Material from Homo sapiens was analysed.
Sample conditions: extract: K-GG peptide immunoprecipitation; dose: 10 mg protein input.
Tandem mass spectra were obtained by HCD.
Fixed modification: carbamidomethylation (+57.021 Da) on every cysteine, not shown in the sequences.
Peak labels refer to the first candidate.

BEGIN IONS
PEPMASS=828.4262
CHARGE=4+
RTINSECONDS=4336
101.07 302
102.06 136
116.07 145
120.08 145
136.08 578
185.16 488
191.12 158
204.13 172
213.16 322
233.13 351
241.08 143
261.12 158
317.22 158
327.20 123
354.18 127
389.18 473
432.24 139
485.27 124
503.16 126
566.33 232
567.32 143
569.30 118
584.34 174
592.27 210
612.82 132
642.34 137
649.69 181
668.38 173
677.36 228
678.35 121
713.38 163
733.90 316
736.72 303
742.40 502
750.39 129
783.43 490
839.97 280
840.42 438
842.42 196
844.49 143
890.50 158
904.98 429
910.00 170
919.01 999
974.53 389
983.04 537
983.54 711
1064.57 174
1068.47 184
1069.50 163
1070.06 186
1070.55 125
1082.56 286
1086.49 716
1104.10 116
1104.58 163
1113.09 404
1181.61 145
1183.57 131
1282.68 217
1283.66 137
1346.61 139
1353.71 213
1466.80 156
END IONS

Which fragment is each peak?
1082.56 (y10), 1181.61 (y11), 1282.68 (y12), 1353.71 (y13), 677.36 (y13++), 1466.80 (y14), 733.90 (y14++), 783.43 (y15++), 839.97 (y16++), 890.50 (y17++), 919.01 (y18++), 983.04 (y19++), 1064.57 (y20++), 1113.09 (y21++), 742.40 (y21+++), 213.16 (b2), 327.20 (b3), 485.27 (b5), 584.34 (b6), 713.38 (b7), 842.42 (b8), 1086.49 (b10), 1346.61 (b12), 910.00 (y18-H2O++), 974.53 (y19-NH3++), 1104.10 (y21-H2O++), 1104.58 (y21-NH3++), 566.33 (b6-H2O), 1068.47 (b10-H2O), 185.16 (a2), 233.13 (internal-PY-CO), 261.12 (internal-PY), 389.18 (internal-PYQ), 503.16 (internal-EEED), 101.07 (Imm-Q), 102.06 (Imm-E), 136.08 (Imm-Y), 983.54 (y19++ 13C)

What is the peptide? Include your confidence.
VLNGTVEEEDPYQGTIVLATVKGDVHDIGKN (prob. 99%)